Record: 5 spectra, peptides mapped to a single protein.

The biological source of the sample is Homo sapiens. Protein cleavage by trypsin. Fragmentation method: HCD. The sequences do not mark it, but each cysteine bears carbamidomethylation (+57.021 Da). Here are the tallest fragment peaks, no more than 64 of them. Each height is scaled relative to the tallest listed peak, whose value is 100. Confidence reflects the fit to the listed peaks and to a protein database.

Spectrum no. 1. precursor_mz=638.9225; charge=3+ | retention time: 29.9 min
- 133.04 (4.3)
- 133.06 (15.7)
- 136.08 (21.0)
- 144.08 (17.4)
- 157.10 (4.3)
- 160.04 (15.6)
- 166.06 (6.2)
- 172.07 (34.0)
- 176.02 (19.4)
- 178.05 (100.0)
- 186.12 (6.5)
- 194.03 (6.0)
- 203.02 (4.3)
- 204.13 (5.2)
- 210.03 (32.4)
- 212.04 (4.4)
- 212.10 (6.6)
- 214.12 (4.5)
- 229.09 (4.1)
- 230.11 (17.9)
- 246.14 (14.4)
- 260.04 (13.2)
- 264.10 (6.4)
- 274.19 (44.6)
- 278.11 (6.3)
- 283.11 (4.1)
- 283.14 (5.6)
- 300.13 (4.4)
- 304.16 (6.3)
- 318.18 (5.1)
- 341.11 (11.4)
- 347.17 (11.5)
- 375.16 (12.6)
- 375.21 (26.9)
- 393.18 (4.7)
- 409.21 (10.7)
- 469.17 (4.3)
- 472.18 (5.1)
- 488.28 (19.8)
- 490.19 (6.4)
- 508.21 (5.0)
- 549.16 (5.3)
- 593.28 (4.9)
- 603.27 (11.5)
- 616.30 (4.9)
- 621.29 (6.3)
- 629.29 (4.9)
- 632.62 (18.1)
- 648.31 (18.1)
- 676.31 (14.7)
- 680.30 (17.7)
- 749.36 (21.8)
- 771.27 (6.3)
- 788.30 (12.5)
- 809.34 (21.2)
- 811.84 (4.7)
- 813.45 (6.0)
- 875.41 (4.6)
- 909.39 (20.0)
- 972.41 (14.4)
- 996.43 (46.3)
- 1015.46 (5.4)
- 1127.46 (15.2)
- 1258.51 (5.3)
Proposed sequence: (carb)-QGENGQMMSCTCLGNGK (90%)
Fragment annotation:
- 133.04 (4.3) <imm C(cam)>
- 133.06 (15.7) <?>
- 136.08 (21.0) <?>
- 144.08 (17.4) <a1>
- 157.10 (4.3) <?>
- 160.04 (15.6) <?>
- 166.06 (6.2) <?>
- 172.07 (34.0) <b1>
- 176.02 (19.4) <?>
- 178.05 (100.0) <?>
- 186.12 (6.5) <y2-H2O>
- 194.03 (6.0) <?>
- 203.02 (4.3) <?>
- 204.13 (5.2) <y2>
- 210.03 (32.4) <?>
- 212.04 (4.4) <?>
- 212.10 (6.6) <?>
- 214.12 (4.5) <?>
- 229.09 (4.1) <b2>
- 230.11 (17.9) <?>
- 246.14 (14.4) <?>
- 260.04 (13.2) <?>
- 264.10 (6.4) <?>
- 274.19 (44.6) <?>
- 278.11 (6.3) <?>
- 283.11 (4.1) <?>
- 283.14 (5.6) <?>
- 300.13 (4.4) <internal-NGQ>
- 304.16 (6.3) <?>
- 318.18 (5.1) <y3>
- 341.11 (11.4) <b3-NH3>
- 347.17 (11.5) <?>
- 375.16 (12.6) <?>
- 375.21 (26.9) <?>
- 393.18 (4.7) <?>
- 409.21 (10.7) <?>
- 469.17 (4.3) <?>
- 472.18 (5.1) <b4>
- 488.28 (19.8) <y5>
- 490.19 (6.4) <?>
- 508.21 (5.0) <?>
- 549.16 (5.3) <?>
- 593.28 (4.9) <?>
- 603.27 (11.5) <?>
- 616.30 (4.9) <?>
- 621.29 (6.3) <?>
- 629.29 (4.9) <?>
- 632.62 (18.1) <?>
- 648.31 (18.1) <y6>
- 676.31 (14.7) <?>
- 680.30 (17.7) <?>
- 749.36 (21.8) <y7>
- 771.27 (6.3) <b7-NH3>
- 788.30 (12.5) <b7>
- 809.34 (21.2) <?>
- 811.84 (4.7) <?>
- 813.45 (6.0) <?>
- 875.41 (4.6) <?>
- 909.39 (20.0) <y8>
- 972.41 (14.4) <?>
- 996.43 (46.3) <y9>
- 1015.46 (5.4) <?>
- 1127.46 (15.2) <y10>
- 1258.51 (5.3) <y11>

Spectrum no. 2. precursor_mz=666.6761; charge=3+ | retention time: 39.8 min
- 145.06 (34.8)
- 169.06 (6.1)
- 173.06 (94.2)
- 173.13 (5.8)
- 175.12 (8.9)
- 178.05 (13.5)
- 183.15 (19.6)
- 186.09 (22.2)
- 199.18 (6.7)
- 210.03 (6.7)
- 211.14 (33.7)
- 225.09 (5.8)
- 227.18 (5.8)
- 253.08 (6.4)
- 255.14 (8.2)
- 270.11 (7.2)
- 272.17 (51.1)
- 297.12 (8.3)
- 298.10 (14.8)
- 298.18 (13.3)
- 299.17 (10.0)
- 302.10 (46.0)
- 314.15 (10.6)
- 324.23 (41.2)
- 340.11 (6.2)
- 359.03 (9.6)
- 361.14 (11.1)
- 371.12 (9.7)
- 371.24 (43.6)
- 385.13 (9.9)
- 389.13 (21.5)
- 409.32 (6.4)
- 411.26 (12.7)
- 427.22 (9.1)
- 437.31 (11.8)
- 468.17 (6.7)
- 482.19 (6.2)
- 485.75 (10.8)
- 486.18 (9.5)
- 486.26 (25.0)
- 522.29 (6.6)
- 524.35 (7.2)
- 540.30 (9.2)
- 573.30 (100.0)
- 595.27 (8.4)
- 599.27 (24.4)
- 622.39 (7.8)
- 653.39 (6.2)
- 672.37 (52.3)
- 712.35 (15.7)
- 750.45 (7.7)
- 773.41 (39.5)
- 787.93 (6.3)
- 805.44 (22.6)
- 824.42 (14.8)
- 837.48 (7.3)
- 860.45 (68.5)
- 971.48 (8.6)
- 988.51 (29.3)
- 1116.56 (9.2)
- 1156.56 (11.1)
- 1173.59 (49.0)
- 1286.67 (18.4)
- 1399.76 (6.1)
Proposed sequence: (carb)-EESPLLIGQQSTVSDVPR (90%)
Fragment annotation:
- 145.06 (34.8) <a1>
- 169.06 (6.1) <?>
- 173.06 (94.2) <b1>
- 173.13 (5.8) <?>
- 175.12 (8.9) <y1>
- 178.05 (13.5) <?>
- 183.15 (19.6) <internal-PL-CO>
- 186.09 (22.2) <internal-GQ>
- 199.18 (6.7) <internal-LL-CO>
- 210.03 (6.7) <?>
- 211.14 (33.7) <internal-PL>
- 225.09 (5.8) <?>
- 227.18 (5.8) <internal-LL>
- 253.08 (6.4) <?>
- 255.14 (8.2) <y2-NH3>
- 270.11 (7.2) <?>
- 272.17 (51.1) <y2>
- 297.12 (8.3) <?>
- 298.10 (14.8) <?>
- 298.18 (13.3) <internal-SPL>
- 299.17 (10.0) <internal-IGQ>
- 302.10 (46.0) <b2>
- 314.15 (10.6) <internal-GQQ>
- 324.23 (41.2) <internal-PLL>
- 340.11 (6.2) <?>
- 359.03 (9.6) <?>
- 361.14 (11.1) <a3>
- 371.12 (9.7) <b3-H2O>
- 371.24 (43.6) <y3>
- 385.13 (9.9) <?>
- 389.13 (21.5) <b3>
- 409.32 (6.4) <?>
- 411.26 (12.7) <internal-SPLL>
- 427.22 (9.1) <?>
- 437.31 (11.8) <internal-PLLI>
- 468.17 (6.7) <b4-H2O>
- 482.19 (6.2) <?>
- 485.75 (10.8) <y9-H2O++>
- 486.18 (9.5) <b4>
- 486.26 (25.0) <y4>
- 522.29 (6.6) <?>
- 524.35 (7.2) <?>
- 540.30 (9.2) <?>
- 573.30 (100.0) <y5>
- 595.27 (8.4) <?>
- 599.27 (24.4) <b5>
- 622.39 (7.8) <?>
- 653.39 (6.2) <?>
- 672.37 (52.3) <y6>
- 712.35 (15.7) <b6>
- 750.45 (7.7) <?>
- 773.41 (39.5) <y7>
- 787.93 (6.3) <?>
- 805.44 (22.6) <y15++>
- 824.42 (14.8) <?>
- 837.48 (7.3) <?>
- 860.45 (68.5) <y8>
- 971.48 (8.6) <y9-NH3>
- 988.51 (29.3) <y9>
- 1116.56 (9.2) <y10>
- 1156.56 (11.1) <y11-NH3>
- 1173.59 (49.0) <y11>
- 1286.67 (18.4) <y12>
- 1399.76 (6.1) <y13>

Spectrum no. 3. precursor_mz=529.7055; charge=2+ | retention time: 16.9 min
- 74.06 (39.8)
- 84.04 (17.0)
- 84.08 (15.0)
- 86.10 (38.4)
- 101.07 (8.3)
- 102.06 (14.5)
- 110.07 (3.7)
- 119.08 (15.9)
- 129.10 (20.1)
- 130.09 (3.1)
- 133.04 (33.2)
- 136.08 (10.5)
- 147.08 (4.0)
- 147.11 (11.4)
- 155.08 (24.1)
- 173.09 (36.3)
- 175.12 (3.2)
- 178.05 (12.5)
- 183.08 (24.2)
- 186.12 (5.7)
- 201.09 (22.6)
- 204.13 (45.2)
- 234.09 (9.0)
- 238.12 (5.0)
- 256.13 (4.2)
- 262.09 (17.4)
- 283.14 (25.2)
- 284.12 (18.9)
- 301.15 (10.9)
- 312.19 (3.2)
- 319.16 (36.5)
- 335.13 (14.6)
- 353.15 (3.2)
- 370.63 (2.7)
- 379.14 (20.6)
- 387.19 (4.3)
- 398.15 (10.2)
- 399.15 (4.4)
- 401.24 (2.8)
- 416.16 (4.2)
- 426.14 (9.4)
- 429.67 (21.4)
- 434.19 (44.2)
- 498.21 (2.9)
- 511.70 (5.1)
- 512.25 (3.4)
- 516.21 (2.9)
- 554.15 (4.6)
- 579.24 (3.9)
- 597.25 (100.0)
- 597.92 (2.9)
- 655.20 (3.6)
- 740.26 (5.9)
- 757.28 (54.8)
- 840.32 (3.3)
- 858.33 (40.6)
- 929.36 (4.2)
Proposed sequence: EATCYDDGK (99%)
Fragment annotation:
- 74.06 (39.8) <imm T>
- 84.04 (17.0) <imm E-H2O>
- 84.08 (15.0) <imm K-NH3>
- 86.10 (38.4) <?>
- 101.07 (8.3) <?>
- 102.06 (14.5) <a1>
- 110.07 (3.7) <?>
- 119.08 (15.9) <?>
- 129.10 (20.1) <y1-H2O>
- 130.09 (3.1) <y1-NH3>
- 133.04 (33.2) <imm C(cam)>
- 136.08 (10.5) <imm Y>
- 147.08 (4.0) <?>
- 147.11 (11.4) <y1>
- 155.08 (24.1) <?>
- 173.09 (36.3) <a2>
- 175.12 (3.2) <?>
- 178.05 (12.5) <?>
- 183.08 (24.2) <b2-H2O>
- 186.12 (5.7) <y2-H2O>
- 201.09 (22.6) <b2>
- 204.13 (45.2) <y2>
- 234.09 (9.0) <internal-TC-CO>
- 238.12 (5.0) <?>
- 256.13 (4.2) <?>
- 262.09 (17.4) <internal-TC>
- 283.14 (25.2) <?>
- 284.12 (18.9) <b3-H2O>
- 301.15 (10.9) <y3-H2O>
- 312.19 (3.2) <?>
- 319.16 (36.5) <y3>
- 335.13 (14.6) <?>
- 353.15 (3.2) <?>
- 370.63 (2.7) <y6-NH3++>
- 379.14 (20.6) <y6++>
- 387.19 (4.3) <?>
- 398.15 (10.2) <?>
- 399.15 (4.4) <?>
- 401.24 (2.8) <?>
- 416.16 (4.2) <?>
- 426.14 (9.4) <?>
- 429.67 (21.4) <y7++>
- 434.19 (44.2) <y4>
- 498.21 (2.9) <?>
- 511.70 (5.1) <?>
- 512.25 (3.4) <?>
- 516.21 (2.9) <?>
- 554.15 (4.6) <internal-CYDD>
- 579.24 (3.9) <y5-H2O>
- 597.25 (100.0) <y5>
- 597.92 (2.9) <?>
- 655.20 (3.6) <?>
- 740.26 (5.9) <b6>
- 757.28 (54.8) <y6>
- 840.32 (3.3) <y7-H2O>
- 858.33 (40.6) <y7>
- 929.36 (4.2) <y8>

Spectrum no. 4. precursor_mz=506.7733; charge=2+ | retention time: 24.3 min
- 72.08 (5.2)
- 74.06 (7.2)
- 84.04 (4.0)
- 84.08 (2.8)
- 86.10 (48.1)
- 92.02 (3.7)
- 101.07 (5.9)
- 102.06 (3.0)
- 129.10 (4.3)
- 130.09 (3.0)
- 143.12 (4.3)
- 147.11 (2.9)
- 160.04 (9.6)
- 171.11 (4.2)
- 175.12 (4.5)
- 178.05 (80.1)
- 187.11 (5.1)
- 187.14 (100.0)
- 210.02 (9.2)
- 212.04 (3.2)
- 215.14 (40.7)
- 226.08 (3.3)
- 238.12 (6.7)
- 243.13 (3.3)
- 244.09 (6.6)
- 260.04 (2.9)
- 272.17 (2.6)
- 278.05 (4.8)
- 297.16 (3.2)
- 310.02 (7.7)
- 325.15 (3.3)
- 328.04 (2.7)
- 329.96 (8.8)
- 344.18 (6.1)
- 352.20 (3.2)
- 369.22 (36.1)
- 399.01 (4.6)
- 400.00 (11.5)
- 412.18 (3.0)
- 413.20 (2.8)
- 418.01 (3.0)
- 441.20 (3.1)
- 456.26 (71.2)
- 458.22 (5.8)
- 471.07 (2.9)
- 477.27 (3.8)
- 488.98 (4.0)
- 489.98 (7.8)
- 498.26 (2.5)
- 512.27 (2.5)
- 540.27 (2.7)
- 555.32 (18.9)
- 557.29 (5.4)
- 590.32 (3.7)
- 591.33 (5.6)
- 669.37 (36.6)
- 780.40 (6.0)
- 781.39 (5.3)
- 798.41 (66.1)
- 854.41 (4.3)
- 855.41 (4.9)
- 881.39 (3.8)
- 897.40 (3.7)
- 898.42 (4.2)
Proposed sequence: TLENVSPPR (99%)
Fragment annotation:
- 72.08 (5.2) <imm V>
- 74.06 (7.2) <a1>
- 84.04 (4.0) <imm E-H2O>
- 84.08 (2.8) <?>
- 86.10 (48.1) <imm L/I>
- 92.02 (3.7) <?>
- 101.07 (5.9) <?>
- 102.06 (3.0) <imm E>
- 129.10 (4.3) <?>
- 130.09 (3.0) <?>
- 143.12 (4.3) <?>
- 147.11 (2.9) <?>
- 160.04 (9.6) <?>
- 171.11 (4.2) <?>
- 175.12 (4.5) <y1>
- 178.05 (80.1) <?>
- 187.11 (5.1) <internal-VS>
- 187.14 (100.0) <a2>
- 210.02 (9.2) <?>
- 212.04 (3.2) <?>
- 215.14 (40.7) <b2>
- 226.08 (3.3) <internal-EN-H2O>
- 238.12 (6.7) <?>
- 243.13 (3.3) <internal-LE>
- 244.09 (6.6) <internal-EN>
- 260.04 (2.9) <?>
- 272.17 (2.6) <y2>
- 278.05 (4.8) <?>
- 297.16 (3.2) <?>
- 310.02 (7.7) <?>
- 325.15 (3.3) <?>
- 328.04 (2.7) <?>
- 329.96 (8.8) <?>
- 344.18 (6.1) <b3>
- 352.20 (3.2) <y3-NH3>
- 369.22 (36.1) <y3>
- 399.01 (4.6) <?>
- 400.00 (11.5) <?>
- 412.18 (3.0) <?>
- 413.20 (2.8) <?>
- 418.01 (3.0) <?>
- 441.20 (3.1) <b4-NH3>
- 456.26 (71.2) <y4>
- 458.22 (5.8) <b4>
- 471.07 (2.9) <?>
- 477.27 (3.8) <?>
- 488.98 (4.0) <?>
- 489.98 (7.8) <?>
- 498.26 (2.5) <precursor-NH3++>
- 512.27 (2.5) <?>
- 540.27 (2.7) <b5-NH3>
- 555.32 (18.9) <y5>
- 557.29 (5.4) <b5>
- 590.32 (3.7) <?>
- 591.33 (5.6) <?>
- 669.37 (36.6) <y6>
- 780.40 (6.0) <y7-H2O>
- 781.39 (5.3) <y7-NH3>
- 798.41 (66.1) <y7>
- 854.41 (4.3) <?>
- 855.41 (4.9) <?>
- 881.39 (3.8) <?>
- 897.40 (3.7) <?>
- 898.42 (4.2) <?>

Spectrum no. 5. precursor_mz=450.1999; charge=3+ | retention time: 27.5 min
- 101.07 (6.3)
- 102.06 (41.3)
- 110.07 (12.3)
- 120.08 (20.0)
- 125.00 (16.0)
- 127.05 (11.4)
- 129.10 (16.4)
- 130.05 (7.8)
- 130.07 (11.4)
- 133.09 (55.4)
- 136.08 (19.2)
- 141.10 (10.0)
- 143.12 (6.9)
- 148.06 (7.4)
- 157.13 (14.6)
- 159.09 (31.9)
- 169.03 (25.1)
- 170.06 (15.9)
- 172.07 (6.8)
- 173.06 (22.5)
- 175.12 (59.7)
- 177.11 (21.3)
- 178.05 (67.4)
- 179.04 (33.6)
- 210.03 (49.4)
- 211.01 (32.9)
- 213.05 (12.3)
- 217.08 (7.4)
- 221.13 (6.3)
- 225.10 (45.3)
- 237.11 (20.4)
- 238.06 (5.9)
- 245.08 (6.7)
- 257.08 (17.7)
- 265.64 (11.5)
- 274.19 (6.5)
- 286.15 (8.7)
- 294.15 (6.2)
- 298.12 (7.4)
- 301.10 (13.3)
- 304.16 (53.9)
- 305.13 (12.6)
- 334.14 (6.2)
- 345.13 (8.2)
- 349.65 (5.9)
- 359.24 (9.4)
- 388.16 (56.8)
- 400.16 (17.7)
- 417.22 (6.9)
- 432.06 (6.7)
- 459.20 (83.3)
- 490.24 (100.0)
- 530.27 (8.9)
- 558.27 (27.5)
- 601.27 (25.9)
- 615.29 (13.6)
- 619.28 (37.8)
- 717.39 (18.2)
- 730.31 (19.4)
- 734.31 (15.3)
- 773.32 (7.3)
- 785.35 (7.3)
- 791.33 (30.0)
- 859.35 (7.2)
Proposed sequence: SHYAVGDEWER (99%)
Fragment annotation:
- 101.07 (6.3) <?>
- 102.06 (41.3) <imm E>
- 110.07 (12.3) <imm H>
- 120.08 (20.0) <?>
- 125.00 (16.0) <?>
- 127.05 (11.4) <?>
- 129.10 (16.4) <?>
- 130.05 (7.8) <?>
- 130.07 (11.4) <?>
- 133.09 (55.4) <?>
- 136.08 (19.2) <imm Y>
- 141.10 (10.0) <?>
- 143.12 (6.9) <?>
- 148.06 (7.4) <?>
- 157.13 (14.6) <?>
- 159.09 (31.9) <imm W>
- 169.03 (25.1) <?>
- 170.06 (15.9) <?>
- 172.07 (6.8) <?>
- 173.06 (22.5) <internal-GD>
- 175.12 (59.7) <y1>
- 177.11 (21.3) <?>
- 178.05 (67.4) <?>
- 179.04 (33.6) <?>
- 210.03 (49.4) <?>
- 211.01 (32.9) <?>
- 213.05 (12.3) <?>
- 217.08 (7.4) <internal-DE-CO>
- 221.13 (6.3) <?>
- 225.10 (45.3) <b2>
- 237.11 (20.4) <y3-NH3++>
- 238.06 (5.9) <?>
- 245.08 (6.7) <internal-DE>
- 257.08 (17.7) <?>
- 265.64 (11.5) <?>
- 274.19 (6.5) <?>
- 286.15 (8.7) <y2-H2O>
- 294.15 (6.2) <?>
- 298.12 (7.4) <?>
- 301.10 (13.3) <?>
- 304.16 (53.9) <y2>
- 305.13 (12.6) <?>
- 334.14 (6.2) <?>
- 345.13 (8.2) <?>
- 349.65 (5.9) <?>
- 359.24 (9.4) <?>
- 388.16 (56.8) <b3>
- 400.16 (17.7) <?>
- 417.22 (6.9) <?>
- 432.06 (6.7) <?>
- 459.20 (83.3) <b4>
- 490.24 (100.0) <y3>
- 530.27 (8.9) <a5>
- 558.27 (27.5) <b5>
- 601.27 (25.9) <y4-H2O>
- 615.29 (13.6) <b6>
- 619.28 (37.8) <y4>
- 717.39 (18.2) <?>
- 730.31 (19.4) <b7>
- 734.31 (15.3) <y5>
- 773.32 (7.3) <y6-H2O>
- 785.35 (7.3) <?>
- 791.33 (30.0) <y6>
- 859.35 (7.2) <b8>

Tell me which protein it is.
Fibronectin (FN1, P02751).